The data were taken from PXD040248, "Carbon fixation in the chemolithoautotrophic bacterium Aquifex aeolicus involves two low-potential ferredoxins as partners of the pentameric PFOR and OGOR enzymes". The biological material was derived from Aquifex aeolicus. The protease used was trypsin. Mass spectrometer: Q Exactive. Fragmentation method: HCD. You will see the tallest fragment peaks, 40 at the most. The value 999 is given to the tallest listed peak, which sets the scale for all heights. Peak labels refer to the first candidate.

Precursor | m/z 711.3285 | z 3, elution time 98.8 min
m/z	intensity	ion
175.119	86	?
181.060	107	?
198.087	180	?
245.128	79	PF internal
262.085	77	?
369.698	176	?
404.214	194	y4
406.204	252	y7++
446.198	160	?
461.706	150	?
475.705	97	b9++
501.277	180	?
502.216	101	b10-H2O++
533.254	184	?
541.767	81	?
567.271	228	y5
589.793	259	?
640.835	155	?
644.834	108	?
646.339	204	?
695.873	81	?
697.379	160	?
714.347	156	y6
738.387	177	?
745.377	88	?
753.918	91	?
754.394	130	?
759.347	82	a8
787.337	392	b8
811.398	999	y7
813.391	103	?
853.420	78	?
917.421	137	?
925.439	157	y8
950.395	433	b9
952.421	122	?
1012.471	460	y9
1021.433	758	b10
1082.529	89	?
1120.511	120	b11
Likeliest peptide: TAADHAGYYAVSNPFYGAEK
Estimated confidence: high
Mods: none | Monoisotopic mass: 2130.9647 Da | Error: -0.5 ppm | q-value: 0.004 | Measured neutral mass: 2130.964 Da | Specificity: one end was not made by the enzyme